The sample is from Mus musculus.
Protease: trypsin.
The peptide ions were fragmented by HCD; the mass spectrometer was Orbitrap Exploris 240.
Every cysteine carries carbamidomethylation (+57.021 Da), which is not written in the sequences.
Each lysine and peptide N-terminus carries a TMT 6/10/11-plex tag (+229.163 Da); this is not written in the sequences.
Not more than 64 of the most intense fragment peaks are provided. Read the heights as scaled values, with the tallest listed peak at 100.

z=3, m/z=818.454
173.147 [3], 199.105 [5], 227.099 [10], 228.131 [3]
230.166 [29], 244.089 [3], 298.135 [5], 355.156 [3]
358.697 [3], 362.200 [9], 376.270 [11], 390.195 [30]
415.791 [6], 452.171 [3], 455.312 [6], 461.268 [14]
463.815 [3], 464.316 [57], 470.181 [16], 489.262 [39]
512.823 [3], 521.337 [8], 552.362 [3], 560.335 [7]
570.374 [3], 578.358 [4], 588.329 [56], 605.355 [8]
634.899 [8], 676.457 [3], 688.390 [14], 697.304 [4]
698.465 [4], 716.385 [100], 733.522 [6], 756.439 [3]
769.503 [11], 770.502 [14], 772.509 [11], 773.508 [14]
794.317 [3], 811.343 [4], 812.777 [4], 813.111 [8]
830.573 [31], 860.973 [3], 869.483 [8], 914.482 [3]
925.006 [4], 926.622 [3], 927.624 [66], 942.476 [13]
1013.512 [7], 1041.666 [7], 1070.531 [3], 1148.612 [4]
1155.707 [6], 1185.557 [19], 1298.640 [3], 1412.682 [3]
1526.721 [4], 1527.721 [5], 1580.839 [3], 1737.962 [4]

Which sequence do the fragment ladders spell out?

The precursor at m/z 818.454 with charge 3+ has a neutral mass of 2452.340 Da.

Beginning at water plus a proton (19.018), read the y ions from the C-terminus:
y1 376.270: +357.252 = K(+229.16)
y2 733.522: +357.252 = K(+229.16)
y3 830.573: +97.051 = P
y4 927.624: +97.051 = P
y5 1041.666: +114.042 = N
y6 1155.707: +114.041 = N
y? 1737.962: +582.255 = an unread stretch
How far from the last y ion to MH+? 715.39 = an unread stretch

Beginning at a proton (1.007), read the b ions from the N-terminus:
b1 390.195: +389.188 = C(+57.02) with the terminal +229.16
b2 489.262: +99.067 = V
b3 588.329: +99.067 = V
b4 716.385: +128.056 = Q
b6 942.476: +226.091 = a mass that would fit E + P
b7 1013.512: +71.036 = A
b8 1070.531: +57.019 = G
b9 1185.557: +115.026 = D
b10 1298.640: +113.083 = L/I
b11 1412.682: +114.042 = N
b12 1526.721: +114.039 = N

Reading, N- to C-terminus: CVVQ(226.091 Da)AGDLNNPPKK (unresolved stretches are given as masses). L is written for L/I.

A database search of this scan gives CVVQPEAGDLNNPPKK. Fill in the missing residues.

- PE: calculated 226.095, observed 226.091
Total: 2452.372 Da calculated, 2452.340 Da from the precursor.

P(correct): 99%
Labelled peaks: y1 (376.27), y2 (733.52), y3 (830.57), y3^2 (415.79), y4 (927.62), y4^2 (464.32), y5 (1041.67), y5^2 (521.34), y6 (1155.71), y6^2 (578.36), y7^2 (634.90), y10^2 (756.44), y12 (1737.96), y12^2 (869.48), b1 (390.20), b2 (489.26), b3 (588.33), b4 (716.39), b6 (942.48), b7 (1013.51), b8 (1070.53), b9 (1185.56), b10 (1298.64), b11 (1412.68), b12 (1526.72), y5-NH3^2 (512.82), y12-NH3^2 (860.97), y13-NH3^2 (925.01), a1 (362.20), a2 (461.27), a3 (560.34), a4 (688.39), a6 (914.48), prec-NH3^3 (812.78), int(PE-CO) (199.11), int(PE) (227.10), int(VQ) (228.13), int(AGD) (244.09), int(PEA) (298.14), int(QPE) (355.16), int(PK) (455.31), int(PEAGD) (470.18), int(PPK) (552.36), intact tag (230.17), prec-NH3^3 M+1 (813.11), b12 M+1 (1527.72)